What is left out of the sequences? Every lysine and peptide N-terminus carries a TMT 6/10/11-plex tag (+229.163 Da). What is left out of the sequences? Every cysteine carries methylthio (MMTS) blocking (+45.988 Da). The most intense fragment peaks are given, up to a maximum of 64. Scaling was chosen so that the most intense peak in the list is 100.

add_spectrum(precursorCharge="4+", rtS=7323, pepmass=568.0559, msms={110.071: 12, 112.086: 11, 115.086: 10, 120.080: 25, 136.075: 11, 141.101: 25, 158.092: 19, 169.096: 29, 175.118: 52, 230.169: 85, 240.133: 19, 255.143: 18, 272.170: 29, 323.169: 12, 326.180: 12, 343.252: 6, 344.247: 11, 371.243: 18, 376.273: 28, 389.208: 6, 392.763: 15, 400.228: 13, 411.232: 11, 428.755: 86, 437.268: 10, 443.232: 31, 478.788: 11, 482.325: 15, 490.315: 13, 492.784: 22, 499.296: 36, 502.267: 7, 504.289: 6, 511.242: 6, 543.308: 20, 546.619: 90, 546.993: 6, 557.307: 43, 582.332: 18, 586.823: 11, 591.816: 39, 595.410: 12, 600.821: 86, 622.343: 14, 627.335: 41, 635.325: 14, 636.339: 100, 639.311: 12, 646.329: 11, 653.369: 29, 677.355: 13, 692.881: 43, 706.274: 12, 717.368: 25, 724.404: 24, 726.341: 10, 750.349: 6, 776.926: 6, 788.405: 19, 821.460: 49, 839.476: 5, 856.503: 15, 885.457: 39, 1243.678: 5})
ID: RILEDQESALPAAM[+15.9949]VQPR (0.98)
Elemental formula: C94[13C]4H166N27[15N]O31S
Share of listed intensity explained: 73%
Bonds covered: 14 of 17
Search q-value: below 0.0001
Neutral mass: 2268.194 Da
Explained peaks:
ion	m/z
R-NH3 immonium	112.086
int PA-CO	141.101
y1-NH3	158.092
int PA	169.096
y1	175.118
cleaved tag	230.169
int PAA	240.133
y2-NH3	255.143
y2	272.170
b4^2	371.243
y3	400.228
y8-CH4SO^2	411.232
b5^2	428.755
y8^2	443.232
b2-NH3	482.325
b6^2	492.784
y4	499.296
b7^2	557.307
y5-CH4SO	582.332
b8-H2O^2	591.816
b3-NH3	595.410
b8^2	600.821
b9-H2O^2	627.335
b9^2	636.339
y5	646.329
y6-CH4SO	653.369
b10^2	692.881
y6	717.368
y7-CH4SO	724.404
b12^2	776.926
y7	788.405
y8-CH4SO	821.460
b5-NH3	839.476
b5	856.503
y8	885.457

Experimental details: The study's record names Mus musculus and Rattus norvegicus. Cleaved with trypsin. Acquisition was done on Q Exactive HF.